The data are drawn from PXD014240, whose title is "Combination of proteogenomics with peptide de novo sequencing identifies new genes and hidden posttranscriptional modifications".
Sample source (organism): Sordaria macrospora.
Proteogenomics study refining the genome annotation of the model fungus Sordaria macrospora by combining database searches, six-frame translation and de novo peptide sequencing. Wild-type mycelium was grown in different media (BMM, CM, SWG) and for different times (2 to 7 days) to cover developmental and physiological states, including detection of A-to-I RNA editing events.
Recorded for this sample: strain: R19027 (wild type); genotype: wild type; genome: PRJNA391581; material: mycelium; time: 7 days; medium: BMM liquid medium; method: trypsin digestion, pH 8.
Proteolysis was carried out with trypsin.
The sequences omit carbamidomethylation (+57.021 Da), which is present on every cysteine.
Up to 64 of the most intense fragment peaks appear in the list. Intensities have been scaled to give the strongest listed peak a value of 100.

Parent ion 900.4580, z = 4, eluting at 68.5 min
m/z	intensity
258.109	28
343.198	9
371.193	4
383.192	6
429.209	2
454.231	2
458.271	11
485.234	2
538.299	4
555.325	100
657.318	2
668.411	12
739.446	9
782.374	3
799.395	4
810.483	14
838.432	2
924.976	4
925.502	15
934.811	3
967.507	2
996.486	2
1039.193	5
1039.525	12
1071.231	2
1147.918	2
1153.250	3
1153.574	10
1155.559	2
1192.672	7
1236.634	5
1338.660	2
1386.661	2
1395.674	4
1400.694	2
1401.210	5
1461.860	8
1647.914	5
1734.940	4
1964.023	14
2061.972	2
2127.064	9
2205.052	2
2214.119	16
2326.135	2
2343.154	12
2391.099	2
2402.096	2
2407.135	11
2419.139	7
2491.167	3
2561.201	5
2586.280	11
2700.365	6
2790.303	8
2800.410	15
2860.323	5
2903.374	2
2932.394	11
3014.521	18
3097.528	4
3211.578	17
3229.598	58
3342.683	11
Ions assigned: b3 = 258.109; a4 = 343.198; b4 = 371.193; internal-PGLD = 383.192; internal-NTNV = 429.209; internal-PGLDA = 454.231; y4 = 458.271; b5 = 485.234; y5-NH3 = 538.299; y5 = 555.325; y6 = 668.411; y7 = 739.446; b8-NH3 = 782.374; b8 = 799.395; y8 = 810.483; y9 = 925.502; y12 = 1192.672; b26-NH3++ = 1386.661; y26++ = 1400.694; y14 = 1461.860; y16 = 1647.914; y17 = 1734.940; y19 = 1964.023; y20 = 2127.064; y21 = 2214.119; y22-NH3 = 2326.135; y22 = 2343.154; b22 = 2407.135; b24 = 2561.201; y24 = 2586.280; y26 = 2800.410; b27 = 2860.323; y29-NH3 = 3097.528; y30-NH3 = 3211.578
Candidate sequences:
1. AADINTNVTLDKESYDNSADRIPGLDAALPPVSR, 99%
Modified residues: none
Molecular formula: C153H248N44O56
Matched intensity: 65%
Backbone bonds with an ion: 20 of 33
From protein: Uncharacterized protein (SMACR_06292, A0A8S8ZWH9)
Protein's organism: Sordaria macrospora